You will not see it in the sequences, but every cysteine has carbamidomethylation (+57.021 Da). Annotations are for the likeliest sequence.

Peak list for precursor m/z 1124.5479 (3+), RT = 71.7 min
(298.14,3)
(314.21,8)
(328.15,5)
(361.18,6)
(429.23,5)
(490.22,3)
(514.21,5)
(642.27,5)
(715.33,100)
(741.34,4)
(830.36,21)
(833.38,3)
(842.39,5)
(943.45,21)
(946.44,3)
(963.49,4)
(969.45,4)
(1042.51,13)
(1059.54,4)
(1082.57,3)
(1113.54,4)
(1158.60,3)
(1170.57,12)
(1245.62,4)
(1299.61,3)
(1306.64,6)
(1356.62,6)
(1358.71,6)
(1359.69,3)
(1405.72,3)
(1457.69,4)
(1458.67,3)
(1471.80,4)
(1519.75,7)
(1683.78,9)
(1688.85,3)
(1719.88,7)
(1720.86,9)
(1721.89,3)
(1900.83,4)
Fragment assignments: 361.18 is y3, 490.22 is y4, 715.33 is y7, 830.36 is y8, 943.45 is y9, 1042.51 is y10, 1113.54 is y11, 1170.57 is y12, 1299.61 is y13, 1356.62 is y14, 1457.69 is y15, 1683.78 is y17, 842.39 is y17^2, 1900.83 is y19, 314.21 is b3, 1245.62 is b12, 1358.71 is b13, 1471.80 is b14, 1688.85 is b16, 833.38 is y17-18^2, 328.15 is int PET, 514.21 is int PETGE
Ranking:
* TLVVGPLGANCYLIGCPETGEGAVIDPGAEGER, 99%
Modifications: only the fixed ones
Precursor mass error: +1.3 ppm
Share of listed intensity explained: 76%
Neutral mass: 3370.622 Da

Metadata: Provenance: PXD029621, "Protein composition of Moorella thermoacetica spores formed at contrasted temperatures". The sample is from Moorella thermoacetica ATCC 39073. Conditions of this sample: strain: ATCC 39073; material: spores; treatment: sporulation at 55 °C; medium: meat liver agar; extract: total spore protein extract. Peptides were produced with trypsin as the protease. Data were collected with HCD fragmentation on Exactive Plus.